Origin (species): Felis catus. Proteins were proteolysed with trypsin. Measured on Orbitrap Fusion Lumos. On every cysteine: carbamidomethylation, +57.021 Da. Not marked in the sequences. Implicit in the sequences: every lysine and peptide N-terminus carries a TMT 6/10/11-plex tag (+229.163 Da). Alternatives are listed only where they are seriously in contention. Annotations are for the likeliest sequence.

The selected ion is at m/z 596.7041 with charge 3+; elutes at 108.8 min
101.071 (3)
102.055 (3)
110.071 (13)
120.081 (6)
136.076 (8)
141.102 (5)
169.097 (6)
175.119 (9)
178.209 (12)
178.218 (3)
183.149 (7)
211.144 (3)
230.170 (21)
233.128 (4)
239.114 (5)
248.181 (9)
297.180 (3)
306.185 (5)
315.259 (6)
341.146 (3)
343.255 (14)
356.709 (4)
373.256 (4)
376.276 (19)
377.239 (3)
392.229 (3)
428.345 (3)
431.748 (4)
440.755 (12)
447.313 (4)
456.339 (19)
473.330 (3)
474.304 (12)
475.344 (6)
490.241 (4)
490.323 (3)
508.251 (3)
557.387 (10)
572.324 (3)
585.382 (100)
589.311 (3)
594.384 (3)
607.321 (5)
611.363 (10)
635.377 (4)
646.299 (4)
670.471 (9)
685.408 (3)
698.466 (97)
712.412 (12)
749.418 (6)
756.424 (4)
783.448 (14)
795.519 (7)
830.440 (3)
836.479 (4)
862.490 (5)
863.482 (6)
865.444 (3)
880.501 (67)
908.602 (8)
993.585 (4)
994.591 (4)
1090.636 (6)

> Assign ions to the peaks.
y1 +R at 175.119 | y3 +VV at 373.256 | y4 +T at 474.304 | y5 +H at 611.363 | y5++ at 306.185 | y6 +T at 712.412 | y6++ at 356.709 | y7 +A at 783.448 | y7++ at 392.229 | y8 +P at 880.501 | y8++ at 440.755 | y9 +L at 993.585 | y10 +P at 1090.636 | b1 +L at 343.255 | b2 +L at 456.339 | b3 +E at 585.382 | b4 +I at 698.466 | b5 +P at 795.519 | b6 +L at 908.602 | y5-H2O++ at 297.180 | y8-H2O at 862.490 | y8-NH3 at 863.482 | y8-H2O++ at 431.748 | a1 at 315.259 | a2 at 428.345 | a3 at 557.387 | a4 at 670.471 | int. PA-CO at 141.102 | int. PA at 169.097 | int. IP-CO at 183.149 | int. IP at 211.144 | int. TH at 239.114 | int. PATHT at 508.251 | int. PATHTV at 607.321 | imm. E at 102.055 | imm. H at 110.071 | cleaved tag at 230.170 | y9 M+1 at 994.591

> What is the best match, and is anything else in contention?
LLEIPLPATHTVVR, 0.99

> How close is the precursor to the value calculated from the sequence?
+1.8 ppm, based on a calculated m/z of 596.7030.

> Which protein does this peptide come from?
Alpha-2-macroglobulin (A2M, A0ABI7YCN6), residues 1099 to 1112.

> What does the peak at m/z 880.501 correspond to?
The ion observed at m/z 880.501 is y8. It represents the last 8 residues (PATHTVVR), charge 1+.

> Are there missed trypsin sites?
None were missed.